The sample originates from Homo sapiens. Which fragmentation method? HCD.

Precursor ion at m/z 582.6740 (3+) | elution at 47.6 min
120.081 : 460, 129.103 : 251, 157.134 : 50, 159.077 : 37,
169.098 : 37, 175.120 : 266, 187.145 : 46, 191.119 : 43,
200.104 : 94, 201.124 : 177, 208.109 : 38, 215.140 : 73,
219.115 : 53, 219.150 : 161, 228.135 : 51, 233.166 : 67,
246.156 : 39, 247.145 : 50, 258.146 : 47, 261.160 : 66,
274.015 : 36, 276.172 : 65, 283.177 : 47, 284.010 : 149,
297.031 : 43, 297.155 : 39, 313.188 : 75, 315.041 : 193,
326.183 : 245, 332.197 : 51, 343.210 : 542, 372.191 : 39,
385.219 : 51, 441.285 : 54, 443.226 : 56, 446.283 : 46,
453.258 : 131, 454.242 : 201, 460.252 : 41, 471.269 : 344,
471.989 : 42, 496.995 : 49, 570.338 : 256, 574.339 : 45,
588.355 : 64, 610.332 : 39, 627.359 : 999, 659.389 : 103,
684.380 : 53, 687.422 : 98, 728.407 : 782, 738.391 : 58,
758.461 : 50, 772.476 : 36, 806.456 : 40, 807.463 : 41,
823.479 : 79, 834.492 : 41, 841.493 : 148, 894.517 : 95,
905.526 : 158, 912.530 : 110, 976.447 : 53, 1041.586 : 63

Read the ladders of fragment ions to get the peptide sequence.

Given a precursor m/z of 582.6740 and a charge of 3+, the neutral mass equals 1745.000 Da.

y ladder, read from the C-terminal end, beginning with water plus a proton (19.018):
y1 175.120: +156.102 = R
y2 246.156: +71.036 = A
y3 343.210: +97.054 = P
y4 471.269: +128.059 = Q
y5 570.338: +99.069 = V
y6 627.359: +57.021 = G
y7 728.407: +101.048 = T
y8 841.493: +113.086 = L/I
y9 912.530: +71.037 = A
MH+ exceeds the last y ion by 833.48, corresponding to an unassigned stretch

b series | from N-terminus | start H+ (1.007):
b2 247.145: +246.138 = a gap (could be F + V, in either order)
b4 446.283: +199.138 = a gap (could be A + K, in either order)
b5 574.339: +128.056 = Q
b6 687.422: +113.083 = L/I
b7 834.492: +147.070 = F
b8 905.526: +71.034 = A

Result: [246.138][199.138]QLFALTGVQPAR, incomplete where a mass is shown. Mass does not tell L from I, so L stands for either.

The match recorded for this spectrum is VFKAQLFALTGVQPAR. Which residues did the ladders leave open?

VF accounts for the 246.138 gap (calc. 246.137).
KA accounts for the 199.138 gap (calc. 199.132).
The whole peptide comes to 1744.999 Da, against 1745.000 measured.

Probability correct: 0.99
Ions assigned: 175.120 y1, 246.156 y2, 343.210 y3, 471.269 y4, 570.338 y5, 627.359 y6, 728.407 y7, 841.493 y8, 912.530 y9, 247.145 b2, 446.283 b4, 574.339 b5, 687.422 b6, 834.492 b7, 905.526 b8, 326.183 y3-NH3, 453.258 y4-H2O, 454.242 y4-NH3, 610.332 y6-NH3, 823.479 y8-H2O, 894.517 y9-H2O, 1041.586 y10-H2O, 219.150 a2, 159.077 int(TG), 169.098 int(PA), 187.145 int(LT-CO), 191.119 int(FA-CO), 200.104 int(AQ), 215.140 int(LT), 219.115 int(FA), 228.135 int(VQ), 233.166 int(LF-CO), 258.146 int(TGV), 261.160 int(LF), 276.172 int(FK), 297.155 int(QPA), 313.188 int(AQL), 332.197 int(LFA), 441.285 int(KAQL), 120.081 Imm-F